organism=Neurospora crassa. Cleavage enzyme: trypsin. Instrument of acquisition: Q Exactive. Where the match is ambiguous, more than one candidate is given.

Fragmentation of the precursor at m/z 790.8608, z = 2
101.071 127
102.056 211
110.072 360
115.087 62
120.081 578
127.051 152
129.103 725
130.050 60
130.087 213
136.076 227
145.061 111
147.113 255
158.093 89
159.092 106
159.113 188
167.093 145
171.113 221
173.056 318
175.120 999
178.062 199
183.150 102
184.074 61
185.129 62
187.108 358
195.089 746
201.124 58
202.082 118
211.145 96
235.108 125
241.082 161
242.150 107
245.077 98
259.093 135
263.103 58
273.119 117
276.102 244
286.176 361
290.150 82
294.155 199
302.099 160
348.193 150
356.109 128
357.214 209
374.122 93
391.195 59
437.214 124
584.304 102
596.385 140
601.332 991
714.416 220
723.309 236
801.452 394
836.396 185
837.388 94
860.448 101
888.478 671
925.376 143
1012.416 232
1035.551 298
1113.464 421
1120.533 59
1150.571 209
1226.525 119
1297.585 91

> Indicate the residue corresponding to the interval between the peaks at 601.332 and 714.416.
Gap of 113.084 observed, consistent with residue mass 113.084 for leucine or isoleucine (L/I).

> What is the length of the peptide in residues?
14 amino acid residues.

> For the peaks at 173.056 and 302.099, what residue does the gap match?
Spacing 129.043 -> glutamate (E), residue mass 129.043.

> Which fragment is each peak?
175.12 -> y(1) | 290.15 -> y(2) | 391.20 -> y(3) | 601.33 -> y(5) | 714.42 -> y(6) | 801.45 -> y(7) | 888.48 -> y(8) | 1035.55 -> y(9) | 1150.57 -> y(10) | 173.06 -> b(2) | 302.10 -> b(3) | 158.09 -> y(1)-NH3 | 273.12 -> y(2)-NH3 | 584.30 -> y(5)-NH3 | 145.06 -> a(2) | 356.11 -> internal DEE-H2O | 374.12 -> internal DEE | 102.06 -> imm E | 120.08 -> imm F

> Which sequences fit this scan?
GDEEDFSSLPLTDR (0.99)

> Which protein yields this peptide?
Spindle pole body component (NCU04535, Q7RY29), residues 2 to 15.

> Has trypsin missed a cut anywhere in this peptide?
No missed cleavages.

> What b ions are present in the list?
b2 and b3.